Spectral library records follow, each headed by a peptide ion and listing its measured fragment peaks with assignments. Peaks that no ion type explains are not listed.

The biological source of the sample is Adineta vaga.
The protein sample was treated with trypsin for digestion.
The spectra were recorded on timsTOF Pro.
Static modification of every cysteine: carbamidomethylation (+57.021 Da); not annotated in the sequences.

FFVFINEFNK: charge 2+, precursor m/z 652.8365
pic 247.143 / 8 [internal FV]
pic 261.158 / 6 [y2]
pic 267.151 / 48 [a2]
pic 295.144 / 41 [b2]
pic 357.175 / 4 [internal INE]
pic 373.149 / 4 [internal NEF-H2O]
pic 375.205 / 7 [internal FIN]
pic 391.164 / 12 [internal NEF]
pic 394.215 / 19 [b3]
pic 408.227 / 17 [y3]
pic 504.245 / 13 [internal FINE]
pic 519.250 / 3 [y4-H2O]
pic 537.266 / 19 [y4]
pic 541.276 / 4 [b4]
pic 634.279 / 5 [y5-NH3]
pic 746.386 / 3 [y6-H2O]
pic 750.389 / 5 [b6-H2O]
pic 764.394 / 56 [y6]
pic 893.445 / 4 [y7-H2O]
pic 894.442 / 4 [y7-NH3]
pic 911.465 / 100 [y7]
pic 993.520 / 3 [y8-NH3]
pic 1010.529 / 61 [y8]
pic 1157.611 / 8 [y9]
ID confidence: 99%